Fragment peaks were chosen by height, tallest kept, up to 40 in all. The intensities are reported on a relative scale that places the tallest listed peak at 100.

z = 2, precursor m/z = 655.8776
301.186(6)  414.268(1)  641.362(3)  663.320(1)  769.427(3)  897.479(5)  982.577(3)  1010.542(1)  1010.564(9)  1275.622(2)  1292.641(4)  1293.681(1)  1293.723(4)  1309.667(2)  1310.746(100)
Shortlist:
* RLEELQQLPGK - 0.90
Mods: none | Monoisotopic mass: 1309.7354 Da | Residues the ladder does not order: R1-L5, P9-K11
Identified fragments:
301.186 → y3
414.268 → y4
641.362 → b5
769.427 → b6
897.479 → b7
1010.564 → b8
1310.746 → parent

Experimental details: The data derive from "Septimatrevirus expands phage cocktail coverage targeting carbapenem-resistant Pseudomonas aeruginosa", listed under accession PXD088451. The proteins had been digested by trypsin. The instrument was timsTOF HT.